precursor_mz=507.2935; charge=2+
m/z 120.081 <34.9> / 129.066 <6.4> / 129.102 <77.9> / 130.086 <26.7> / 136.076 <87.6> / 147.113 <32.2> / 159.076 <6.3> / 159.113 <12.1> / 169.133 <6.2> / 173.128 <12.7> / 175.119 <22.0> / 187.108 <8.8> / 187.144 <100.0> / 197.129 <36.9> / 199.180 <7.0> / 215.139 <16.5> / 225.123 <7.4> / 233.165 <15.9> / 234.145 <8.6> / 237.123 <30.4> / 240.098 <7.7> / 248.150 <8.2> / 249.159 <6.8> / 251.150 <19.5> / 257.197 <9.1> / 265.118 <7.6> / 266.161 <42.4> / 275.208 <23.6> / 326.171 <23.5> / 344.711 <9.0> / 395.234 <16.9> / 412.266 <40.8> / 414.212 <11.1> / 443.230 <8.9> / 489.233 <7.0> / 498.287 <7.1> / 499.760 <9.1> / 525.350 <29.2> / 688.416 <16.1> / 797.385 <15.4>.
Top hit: (pyro)-QLTYIHKK
Confidence: 99%
Other candidates: none found
Mods: cyclisation to pyroglutamate on the N-terminus; Elemental formula: C48H76N12O12; Error: +1.9 ppm; Organism: Mus musculus; Measured neutral mass: 1012.572 Da; Stretches of unproven order: Q1-L2
Peaks accounted for: LT-CO internal (187.144); imm. Y (136.076); y1-H2O (129.102); HK internal (266.161); y3 (412.266); a2 (197.129); y1 (147.113); TY-CO internal (237.123); y4 (525.350); y1-NH3 (130.086); y2 (275.208); b3 (326.171); IH internal (251.150); y6 2+ (395.234); LT internal (215.139); y5 (688.416); YIH internal (414.212); y2-H2O (257.197); y5 2+ (344.711); TY internal (265.118); b2 (225.123); prec-H2O 2+ (498.287); b4 (489.233)

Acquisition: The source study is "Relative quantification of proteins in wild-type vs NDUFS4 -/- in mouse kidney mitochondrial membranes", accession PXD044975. Sample origin: Mus musculus. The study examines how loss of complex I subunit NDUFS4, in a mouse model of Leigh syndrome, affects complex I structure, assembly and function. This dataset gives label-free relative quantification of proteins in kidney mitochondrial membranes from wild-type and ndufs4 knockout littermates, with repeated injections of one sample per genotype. Sample conditions: material: kidney mitochondrial membranes; genotype: wild type; health: healthy; time: age 4-5 weeks. Proteolytic enzyme: trypsin. Instrument used: Q Exactive HF. Fragmentation used: HCD.